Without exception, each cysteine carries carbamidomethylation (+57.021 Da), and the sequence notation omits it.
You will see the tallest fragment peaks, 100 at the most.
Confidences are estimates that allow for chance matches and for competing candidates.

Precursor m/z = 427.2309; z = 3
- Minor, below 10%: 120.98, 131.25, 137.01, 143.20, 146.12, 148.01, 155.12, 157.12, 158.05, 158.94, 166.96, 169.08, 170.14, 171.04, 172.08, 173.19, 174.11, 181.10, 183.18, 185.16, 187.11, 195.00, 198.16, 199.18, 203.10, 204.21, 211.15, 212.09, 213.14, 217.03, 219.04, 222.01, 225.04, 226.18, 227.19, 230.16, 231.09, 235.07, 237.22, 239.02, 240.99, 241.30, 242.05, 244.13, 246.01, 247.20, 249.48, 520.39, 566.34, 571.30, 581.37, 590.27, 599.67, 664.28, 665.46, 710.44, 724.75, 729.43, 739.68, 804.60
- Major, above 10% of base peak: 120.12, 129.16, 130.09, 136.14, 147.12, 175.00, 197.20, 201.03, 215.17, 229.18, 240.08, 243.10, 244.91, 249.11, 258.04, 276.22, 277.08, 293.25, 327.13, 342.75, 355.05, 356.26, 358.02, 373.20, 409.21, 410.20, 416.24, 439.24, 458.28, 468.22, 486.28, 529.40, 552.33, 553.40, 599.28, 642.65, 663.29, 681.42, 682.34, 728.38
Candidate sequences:
1. KEDLIEIYEK	near certain
Molecular formula: C58H94N12O20; Calculated monoisotopic mass: 1278.6707 Da; Share of listed intensity explained: 46%; Bonds covered: 8 of 9; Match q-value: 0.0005; Order not fixed by the main ion series: K1-E2
Fragment annotation: b4 at 486.28, y3 at 439.24, b2 at 258.04, y5 at 681.42, imm Y at 136.14, y2 at 276.22, y1 at 147.12, y1-H2O at 129.16, b3 at 373.20, y4 at 552.33, a4 at 458.28, b5 at 599.28, b4-H2O at 468.22, y5 iso1 at 682.34, b6 at 728.38, y4 iso1 at 553.40, b6-H2O at 710.44, b5-H2O at 581.37, b6 iso1 at 729.43

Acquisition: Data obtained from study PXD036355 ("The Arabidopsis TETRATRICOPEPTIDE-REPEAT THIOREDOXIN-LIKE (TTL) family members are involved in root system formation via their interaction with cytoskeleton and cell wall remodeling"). The origin of the sample is Arabidopsis thaliana. The sample: material: seedlings (2-week-old); extract: anti-GFP immunoprecipitate. enzyme=trypsin. Note that the instrument was Orbitrap Fusion. Low-resolution MS/MS; allow 0.5 m/z on fragment masses.